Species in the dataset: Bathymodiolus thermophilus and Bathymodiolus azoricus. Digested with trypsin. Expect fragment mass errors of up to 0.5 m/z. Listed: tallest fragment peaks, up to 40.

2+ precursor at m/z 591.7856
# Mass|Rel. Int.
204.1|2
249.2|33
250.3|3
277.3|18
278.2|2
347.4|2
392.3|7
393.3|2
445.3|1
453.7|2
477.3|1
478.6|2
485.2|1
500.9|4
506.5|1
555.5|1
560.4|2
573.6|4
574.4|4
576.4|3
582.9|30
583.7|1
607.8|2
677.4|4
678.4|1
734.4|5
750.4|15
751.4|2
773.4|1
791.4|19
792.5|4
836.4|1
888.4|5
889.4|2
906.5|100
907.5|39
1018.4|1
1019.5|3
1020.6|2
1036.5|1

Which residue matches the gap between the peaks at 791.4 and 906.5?
The residue matching the gap of 115.1 is aspartate (D), residue mass 115.0.

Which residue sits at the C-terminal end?
Lysine, written K.

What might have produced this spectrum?
YIDGGTNDSIK
ID confidence: 99%

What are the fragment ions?
a2+ at 249.2, b2+ at 277.3, y3+ at 347.4, b3+ at 392.3, b3+ isotope at 393.3, y5+ at 576.4, precursor-H2O++ at 582.9, y6+ at 677.4, y6+ isotope at 678.4, y7+ at 734.4, y8+ at 791.4, y8+ isotope at 792.5, b8+ at 836.4, y9-H2O+ at 888.4, y9+ at 906.5, y9+ isotope at 907.5

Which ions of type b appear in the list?
b2, b3 and b8.

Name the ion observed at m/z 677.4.
The identity of the m/z 677.4 peak is y6+: the last 6 residues (TNDSIK), charge 1+.

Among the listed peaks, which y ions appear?
y3, y5, y6, y7, y8 and y9.